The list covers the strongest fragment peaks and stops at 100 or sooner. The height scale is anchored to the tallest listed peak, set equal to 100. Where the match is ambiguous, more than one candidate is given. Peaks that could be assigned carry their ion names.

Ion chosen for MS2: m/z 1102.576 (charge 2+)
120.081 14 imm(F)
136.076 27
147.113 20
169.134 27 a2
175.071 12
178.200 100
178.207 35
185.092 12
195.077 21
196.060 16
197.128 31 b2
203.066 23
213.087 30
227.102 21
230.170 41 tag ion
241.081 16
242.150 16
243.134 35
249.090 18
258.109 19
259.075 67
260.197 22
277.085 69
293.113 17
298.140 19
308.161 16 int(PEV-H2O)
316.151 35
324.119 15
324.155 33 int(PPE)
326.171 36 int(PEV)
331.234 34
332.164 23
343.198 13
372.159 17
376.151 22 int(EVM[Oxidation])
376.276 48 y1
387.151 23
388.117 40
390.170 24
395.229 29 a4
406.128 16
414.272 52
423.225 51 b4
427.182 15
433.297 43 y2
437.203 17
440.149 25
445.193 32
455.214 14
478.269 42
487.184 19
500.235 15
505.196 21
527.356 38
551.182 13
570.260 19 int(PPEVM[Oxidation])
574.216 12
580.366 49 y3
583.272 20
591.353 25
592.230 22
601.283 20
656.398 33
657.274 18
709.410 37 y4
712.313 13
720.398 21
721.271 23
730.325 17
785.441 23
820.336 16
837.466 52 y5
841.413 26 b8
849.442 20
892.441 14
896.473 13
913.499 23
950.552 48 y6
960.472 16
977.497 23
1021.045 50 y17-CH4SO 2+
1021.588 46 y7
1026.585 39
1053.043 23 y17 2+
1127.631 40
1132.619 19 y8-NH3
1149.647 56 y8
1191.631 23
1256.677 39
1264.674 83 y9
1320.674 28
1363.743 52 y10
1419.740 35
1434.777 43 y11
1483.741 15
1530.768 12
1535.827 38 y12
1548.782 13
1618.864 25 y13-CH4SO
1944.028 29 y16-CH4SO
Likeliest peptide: VPPEVM[Oxidation]TAVDQALQEFGK[TMT6plex] [firm, 98%]
Modifications: oxidation on M6 and a TMT 6/10/11-plex tag on K18 | Elemental formula: C95[13C]4H159N22[15N]O31S | Share of listed intensity explained: 38% | Bond coverage: 15 of 17 | Protein: Peroxisomal 2,4-dienoyl-CoA reductase [(3E)-enoyl-CoA-producing] (Decr2, Q9WV68) | Protein positions: 89-106 | Protein's organism: Mus musculus | Precursor neutral mass: 2203.137 Da

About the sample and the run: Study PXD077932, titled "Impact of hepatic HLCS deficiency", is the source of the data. Sample source (organism): Mus musculus. Conditions of this sample: run type: fraction series; material: liver; genotype: Hlcs floxed; time: 24 h fasted; tmt mix: eGFP-injected control and iCre-injected Hlcs liver knockout; fraction: 2. Cleaved with trypsin. Peptides were fragmented with HCD and the spectra were recorded on Orbitrap Fusion Lumos.